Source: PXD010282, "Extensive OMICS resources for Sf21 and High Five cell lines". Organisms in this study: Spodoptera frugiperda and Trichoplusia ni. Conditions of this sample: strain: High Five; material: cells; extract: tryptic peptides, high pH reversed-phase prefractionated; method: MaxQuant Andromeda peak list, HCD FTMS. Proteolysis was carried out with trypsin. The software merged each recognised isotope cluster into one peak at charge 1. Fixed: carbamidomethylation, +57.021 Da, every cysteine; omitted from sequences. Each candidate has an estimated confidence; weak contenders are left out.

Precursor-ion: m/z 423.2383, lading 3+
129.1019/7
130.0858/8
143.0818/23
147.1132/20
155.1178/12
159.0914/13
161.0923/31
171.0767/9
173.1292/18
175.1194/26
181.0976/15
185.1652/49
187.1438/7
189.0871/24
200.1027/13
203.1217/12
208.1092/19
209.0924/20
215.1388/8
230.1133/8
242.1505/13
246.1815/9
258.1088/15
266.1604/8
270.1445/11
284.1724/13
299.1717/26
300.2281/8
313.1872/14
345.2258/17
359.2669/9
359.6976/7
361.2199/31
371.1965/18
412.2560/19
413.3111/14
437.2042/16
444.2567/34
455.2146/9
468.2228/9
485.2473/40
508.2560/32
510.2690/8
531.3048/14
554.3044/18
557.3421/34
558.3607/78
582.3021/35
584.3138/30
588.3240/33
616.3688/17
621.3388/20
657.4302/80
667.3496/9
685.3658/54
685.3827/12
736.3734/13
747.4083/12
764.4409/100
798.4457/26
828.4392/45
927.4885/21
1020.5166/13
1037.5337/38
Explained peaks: [(147.1132, "y1"), (284.1724, "y2"), (485.2473, "y4"), (584.3138, "y5"), (685.3658, "y6"), (798.4457, "y7"), (927.4885, "y8"), (129.1019, "y1-H2O"), (130.0858, "y1-NH3"), (266.1604, "y2-H2O"), (468.2228, "y4-NH3"), (667.3496, "y6-H2O"), (1037.5337, "y9-H2O"), (185.1652, "a2")]
First choice: VIQELTVNSHK
Confidence: 99%
Modified residues: none
Mass error: -0.1 ppm
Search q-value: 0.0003
Organism: Trichoplusia ni